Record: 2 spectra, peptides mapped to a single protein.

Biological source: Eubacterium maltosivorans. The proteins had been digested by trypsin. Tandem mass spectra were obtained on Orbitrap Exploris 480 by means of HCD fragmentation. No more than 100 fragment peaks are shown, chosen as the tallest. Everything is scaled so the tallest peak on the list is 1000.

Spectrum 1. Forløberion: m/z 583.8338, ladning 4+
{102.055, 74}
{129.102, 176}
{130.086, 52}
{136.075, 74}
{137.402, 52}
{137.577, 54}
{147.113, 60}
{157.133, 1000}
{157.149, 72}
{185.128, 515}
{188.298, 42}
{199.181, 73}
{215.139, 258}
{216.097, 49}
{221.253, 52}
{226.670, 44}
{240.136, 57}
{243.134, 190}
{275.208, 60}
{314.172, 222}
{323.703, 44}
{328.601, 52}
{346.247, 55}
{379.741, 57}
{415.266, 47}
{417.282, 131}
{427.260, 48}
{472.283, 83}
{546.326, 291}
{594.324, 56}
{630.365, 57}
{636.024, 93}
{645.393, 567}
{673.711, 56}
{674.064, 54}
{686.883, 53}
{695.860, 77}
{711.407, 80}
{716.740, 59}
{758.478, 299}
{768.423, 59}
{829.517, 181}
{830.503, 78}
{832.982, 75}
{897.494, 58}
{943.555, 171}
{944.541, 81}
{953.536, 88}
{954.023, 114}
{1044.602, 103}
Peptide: ALELLEKYNLTTNAIVEAAKK - very strong
Matched peaks:
- 102.06: Imm-E
- 129.10: y(1)-H2O+
- 130.09: y(1)-NH3+
- 136.08: Imm-Y
- 147.11: y(1)+
- 157.13: a(2)+
- 185.13: b(2)+
- 215.14: int. LT
- 216.10: int. TN
- 243.13: int. LE
- 275.21: y(2)+
- 314.17: b(3)+
- 346.25: y(3)+
- 379.74: y(7)++
- 415.27: y(8)++
- 417.28: y(4)+
- 427.26: b(4)+
- 472.28: y(9)++
- 546.33: y(5)+
- 636.02: y(17)+++
- 645.39: y(6)+
- 673.71: y(18)+++
- 686.88: y(13)++
- 716.74: y(19)+++
- 758.48: y(7)+
- 768.42: y(14)++
- 829.52: y(8)+
- 943.56: y(9)+
- 944.54: y(17)-H2O++
- 953.54: y(17)++
- 1044.60: y(10)+

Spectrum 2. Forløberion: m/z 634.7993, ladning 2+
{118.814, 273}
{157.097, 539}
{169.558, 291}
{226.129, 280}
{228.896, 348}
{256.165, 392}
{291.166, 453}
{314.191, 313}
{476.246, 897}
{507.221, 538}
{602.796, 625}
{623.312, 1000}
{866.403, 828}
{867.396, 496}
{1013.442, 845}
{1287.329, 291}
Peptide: VGVM(+15.99)DQFGQSGK - very strong
Matched peaks:
- 157.10: b(2)+
- 256.17: b(3)+
- 291.17: y(3)+
- 476.25: y(5)+
- 507.22: y(9)++
- 623.31: y(6)+
- 866.40: y(8)+
- 1013.44: y(9)+

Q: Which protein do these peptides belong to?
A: Transketolase (CPZ25_010840, A0A4P9CAR2).

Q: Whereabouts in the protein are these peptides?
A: VGVMDQFGQSGK (274-285), ALELLEKYNLTTNAIVEAAKK (286-306).

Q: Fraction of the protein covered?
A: The peptides include 33 of the 313 residues of the protein (11%).